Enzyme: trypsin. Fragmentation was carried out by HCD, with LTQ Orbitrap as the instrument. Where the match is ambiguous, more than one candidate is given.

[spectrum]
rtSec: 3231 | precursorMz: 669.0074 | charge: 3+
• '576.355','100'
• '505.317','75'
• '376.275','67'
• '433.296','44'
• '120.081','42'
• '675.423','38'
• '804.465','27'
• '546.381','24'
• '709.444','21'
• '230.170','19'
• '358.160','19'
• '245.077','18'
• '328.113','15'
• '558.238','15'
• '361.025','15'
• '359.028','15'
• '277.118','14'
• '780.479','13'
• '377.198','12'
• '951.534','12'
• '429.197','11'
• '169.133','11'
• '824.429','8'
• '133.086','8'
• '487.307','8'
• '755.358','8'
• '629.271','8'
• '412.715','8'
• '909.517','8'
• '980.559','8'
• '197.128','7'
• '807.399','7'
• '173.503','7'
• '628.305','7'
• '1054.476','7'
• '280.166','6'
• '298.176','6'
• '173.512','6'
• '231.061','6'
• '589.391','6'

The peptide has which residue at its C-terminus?
Lysine, symbol K.

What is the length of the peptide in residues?
Its length is 16 residues.

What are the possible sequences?
DDPVTNLNNAFEVAEK[TMT6plex], high

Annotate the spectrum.
376.28: y1, 505.32: y2, 576.36: y3, 675.42: y4, 804.47: y5, 951.53: y6, 231.06: b2, 328.11: b3, 755.36: b7, 1054.48: b10, 487.31: y2-H2O, 280.17: y3-NH3 2+, 169.13: internal PV-CO, 197.13: internal PV, 277.12: internal FE, 298.18: internal PVT, 429.20: internal EVAE, 120.08: imm. F, 230.17: whole tag